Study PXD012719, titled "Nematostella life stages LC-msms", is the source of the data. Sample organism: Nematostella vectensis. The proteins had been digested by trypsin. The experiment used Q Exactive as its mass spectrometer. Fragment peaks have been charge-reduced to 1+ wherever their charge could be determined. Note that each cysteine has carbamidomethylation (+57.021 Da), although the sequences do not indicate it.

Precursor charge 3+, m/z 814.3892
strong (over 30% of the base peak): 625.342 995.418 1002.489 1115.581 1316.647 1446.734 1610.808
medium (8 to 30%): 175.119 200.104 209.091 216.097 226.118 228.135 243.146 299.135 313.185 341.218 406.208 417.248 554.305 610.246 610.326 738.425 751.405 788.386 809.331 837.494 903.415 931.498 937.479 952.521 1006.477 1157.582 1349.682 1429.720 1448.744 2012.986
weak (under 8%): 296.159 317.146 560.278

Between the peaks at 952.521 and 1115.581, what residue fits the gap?
The gap equals 163.060 and corresponds to tyrosine (Y), which has a residue mass of 163.063.

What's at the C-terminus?
K (lysine).

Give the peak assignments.
y4 417.248
y5 +H 554.305
y6 +A 625.342
y7 +I 738.425
y8 +V 837.494
y9 +D 952.521
y10 +Y 1115.581
y12 +SF 1349.682
y13 +P 1446.734
b2 +NK 243.146
b3 +Y 406.208
b9 995.418
y13-17 1429.720
b2-17 226.118
internal PSFYD 610.246

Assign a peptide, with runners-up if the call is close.
NKYDSGSGWPSFYDVIAHGNVK
Confidence in the match: 0.99
Competing matches: none close

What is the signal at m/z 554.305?
Ion y5 is the peak at m/z 554.305: the last 5 residues (HGNVK), charge 1+.